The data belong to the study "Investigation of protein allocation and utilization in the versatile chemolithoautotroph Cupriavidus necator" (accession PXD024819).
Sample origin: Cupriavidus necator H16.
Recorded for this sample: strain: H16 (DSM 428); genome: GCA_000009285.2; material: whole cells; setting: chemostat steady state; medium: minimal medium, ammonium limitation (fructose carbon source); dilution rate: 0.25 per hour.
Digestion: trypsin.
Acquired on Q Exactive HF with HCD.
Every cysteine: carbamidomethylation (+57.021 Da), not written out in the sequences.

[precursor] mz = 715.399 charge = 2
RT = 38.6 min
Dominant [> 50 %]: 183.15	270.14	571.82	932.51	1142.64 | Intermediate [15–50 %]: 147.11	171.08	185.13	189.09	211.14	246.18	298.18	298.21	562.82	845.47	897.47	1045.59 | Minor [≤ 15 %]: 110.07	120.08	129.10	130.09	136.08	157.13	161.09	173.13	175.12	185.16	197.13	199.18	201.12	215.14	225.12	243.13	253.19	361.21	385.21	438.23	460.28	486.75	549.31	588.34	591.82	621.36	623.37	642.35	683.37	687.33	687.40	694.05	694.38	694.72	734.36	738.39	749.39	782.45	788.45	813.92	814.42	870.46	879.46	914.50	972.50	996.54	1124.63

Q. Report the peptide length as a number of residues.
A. Peptide length = 14 residues.

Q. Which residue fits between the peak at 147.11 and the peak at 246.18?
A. Gap of 99.07 observed, consistent with residue mass 99.07 for valine (V).

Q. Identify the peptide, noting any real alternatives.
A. STVPLSGTVQVDVK [confident]

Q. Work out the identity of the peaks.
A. {"y1-H2O": 129.10, "y1-NH3": 130.09, "y1": 147.11, "a2": 161.09, "b2-H2O": 171.08, "int(TV-CO)": 173.13, "int(PL-CO)": 183.15, "b2": 189.09, "int(VP)": 197.13, "int(TV)": 201.12, "int(PL)": 211.14, "y2": 246.18, "b3-H2O": 270.14, "int(TVP)": 298.18, "y3": 361.21, "b4": 385.21, "y4": 460.28, "y11-H2O^2": 562.82, "y11^2": 571.82, "y5": 588.34, "y12^2": 621.36, "b7": 642.35, "y6": 687.40, "y7": 788.45, "y8": 845.47, "y9-H2O": 914.50, "y9": 932.51, "y10": 1045.59, "y11-H2O": 1124.63, "y11": 1142.64}

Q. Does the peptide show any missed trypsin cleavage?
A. There are none.

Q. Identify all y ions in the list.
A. y1, y2, y3, y4, y5, y6, y7, y8, y9, y10, y11 and y12.

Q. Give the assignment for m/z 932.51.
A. For m/z 932.51, the assignment is y9: the last 9 residues (SGTVQVDVK), charge 1+.